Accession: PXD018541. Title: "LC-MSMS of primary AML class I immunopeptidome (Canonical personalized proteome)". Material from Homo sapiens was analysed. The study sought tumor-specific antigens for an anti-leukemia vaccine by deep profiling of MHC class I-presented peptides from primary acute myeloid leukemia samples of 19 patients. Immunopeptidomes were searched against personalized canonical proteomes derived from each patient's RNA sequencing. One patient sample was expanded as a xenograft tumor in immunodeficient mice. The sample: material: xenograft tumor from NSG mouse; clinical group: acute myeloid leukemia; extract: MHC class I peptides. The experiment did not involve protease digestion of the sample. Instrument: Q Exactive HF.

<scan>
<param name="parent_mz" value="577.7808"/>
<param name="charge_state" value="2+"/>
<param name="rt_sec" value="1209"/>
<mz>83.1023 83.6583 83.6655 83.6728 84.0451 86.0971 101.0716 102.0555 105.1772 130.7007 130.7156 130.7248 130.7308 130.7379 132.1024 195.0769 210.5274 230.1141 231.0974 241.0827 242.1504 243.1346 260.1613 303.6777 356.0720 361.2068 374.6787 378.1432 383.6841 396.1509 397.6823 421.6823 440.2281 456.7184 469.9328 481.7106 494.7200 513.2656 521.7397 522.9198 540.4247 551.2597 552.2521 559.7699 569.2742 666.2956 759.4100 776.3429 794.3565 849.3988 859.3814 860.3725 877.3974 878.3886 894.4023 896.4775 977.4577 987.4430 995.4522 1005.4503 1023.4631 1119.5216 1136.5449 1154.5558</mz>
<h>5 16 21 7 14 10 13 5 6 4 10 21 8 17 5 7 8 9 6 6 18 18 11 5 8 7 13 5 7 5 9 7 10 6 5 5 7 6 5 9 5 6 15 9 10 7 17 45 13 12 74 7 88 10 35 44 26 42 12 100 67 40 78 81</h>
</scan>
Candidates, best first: {"EEHRNQTQL": "confident"}
Mods: none | Elemental formula: C46H75N17O18 | Monoisotopic mass: 1153.5476 Da | Precursor mass error: -0.5 ppm | Share of listed intensity explained: 54% | Bonds covered: 8 of 8 | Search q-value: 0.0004 | Source protein: Serine/threonine-protein kinase 10 (STK10, O94804) | Species: Homo sapiens | Neutral mass: 1153.547 Da | Order taken from the database: none
Fragment matches:
- 84.0451: imm(E-H2O)
- 86.0971: imm(L/I)
- 101.0716: imm(Q)
- 102.0555: a1
- 132.1024: y1
- 230.1141: internal QT
- 231.0974: a2
- 241.0827: b2-H2O
- 242.1504: y2-H2O
- 243.1346: y2-NH3
- 260.1613: y2
- 361.2068: y3
- 378.1432: b3-H2O
- 396.1509: b3
- 397.6823: b6++
- 440.2281: y7-NH3++
- 513.2656: y8++
- 552.2521: b4
- 569.2742: prec-NH3++
- 666.2956: b5
- 759.4100: y6
- 776.3429: b6-H2O
- 794.3565: b6
- 877.3974: b7-H2O
- 878.3886: b7-NH3
- 896.4775: y7
- 1005.4503: b8-H2O
- 1023.4631: b8
- 1154.5558: prec